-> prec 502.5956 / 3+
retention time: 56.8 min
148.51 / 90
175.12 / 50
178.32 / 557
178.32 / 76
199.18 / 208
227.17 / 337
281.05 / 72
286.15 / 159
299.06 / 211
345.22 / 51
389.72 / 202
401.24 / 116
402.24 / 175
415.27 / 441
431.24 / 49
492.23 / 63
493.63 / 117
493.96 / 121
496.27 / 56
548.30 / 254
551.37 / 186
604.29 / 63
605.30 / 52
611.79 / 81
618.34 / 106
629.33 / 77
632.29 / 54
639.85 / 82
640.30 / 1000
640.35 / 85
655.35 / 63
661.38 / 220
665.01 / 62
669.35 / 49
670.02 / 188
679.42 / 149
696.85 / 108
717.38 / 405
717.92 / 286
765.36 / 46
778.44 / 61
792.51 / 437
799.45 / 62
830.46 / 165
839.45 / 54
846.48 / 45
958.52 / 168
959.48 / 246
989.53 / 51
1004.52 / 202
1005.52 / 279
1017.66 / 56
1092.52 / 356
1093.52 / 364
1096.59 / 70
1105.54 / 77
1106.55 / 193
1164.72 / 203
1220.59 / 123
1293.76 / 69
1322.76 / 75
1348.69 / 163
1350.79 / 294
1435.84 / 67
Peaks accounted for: 175.12 -> y1 | 611.79 -> y12^2+ | 640.30 -> y13^2+ | 696.85 -> y14^2+ | 401.24 -> z4 | 548.30 -> z5 | 765.36 -> z7 | 1092.52 -> z10 | 632.29 -> z13^2+ | 227.17 -> b2 | 415.27 -> c5 | 799.45 -> c9 | 959.48 -> c10 | 1106.55 -> c11 | 1220.59 -> c13 | 1348.69 -> c14 | 345.22 -> z3+H | 402.24 -> z4+H | 1093.52 -> z10+H | 1105.54 -> c11-H | 199.18 -> a2
Proposed peptides: {"IIGGGMPVGC[Carbamidomethyl]FGGKR": "99%"}
Mods: carbamidomethylation on C10; Monoisotopic mass: 1504.7643 Da; Explained intensity: 42%; Measured neutral mass: 1504.765 Da; Stretches of unproven order: M6-V8

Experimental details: Sample conditions: organism: Homo sapiens; method: Orbitrap Fusion Lumos, trypsin digest, EThcD. The peptides come from proteins digested with trypsin. Fragmented using EThcD.